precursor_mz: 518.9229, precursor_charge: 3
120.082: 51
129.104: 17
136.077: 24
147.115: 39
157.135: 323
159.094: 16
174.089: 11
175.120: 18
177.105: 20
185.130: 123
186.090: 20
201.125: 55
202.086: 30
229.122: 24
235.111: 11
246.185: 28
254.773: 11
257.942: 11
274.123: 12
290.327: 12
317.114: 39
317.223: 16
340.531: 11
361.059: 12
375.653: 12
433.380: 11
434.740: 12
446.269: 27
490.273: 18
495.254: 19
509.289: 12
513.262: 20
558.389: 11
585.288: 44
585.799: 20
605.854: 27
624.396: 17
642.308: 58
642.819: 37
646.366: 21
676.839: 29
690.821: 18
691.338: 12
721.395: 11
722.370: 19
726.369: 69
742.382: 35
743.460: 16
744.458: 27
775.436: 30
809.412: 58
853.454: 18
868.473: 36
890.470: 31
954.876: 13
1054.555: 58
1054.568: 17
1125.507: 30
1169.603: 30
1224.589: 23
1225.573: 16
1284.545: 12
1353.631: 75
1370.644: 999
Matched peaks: 147.115 y1, 246.185 y2, 317.223 y3, 624.396 y5, 585.288 y9(2+), 642.308 y10(2+), 1370.644 y11, 185.130 b2, 129.104 y1-H2O, 1353.631 y11-NH3, 157.135 a2, 174.089 internal SN-CO, 201.125 internal IS, 202.086 internal SN, 317.114 internal SND, 159.094 imm(W)
Top hit: AISNDWEDH(cam)LAVK (prob. 65%)

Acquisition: Taxonomy: Diplonema papillatum. Sample details: strain: ATCC 50162; material: cells; medium: ocean salt medium with 1% horse serum and 0.04% yeast extract; time: late exponential phase. The digest was prepared with trypsin. MS/MS acquired on LTQ Orbitrap Elite. Fragment m/z values are singly charged equivalents where a charge could be assigned, and as recorded otherwise.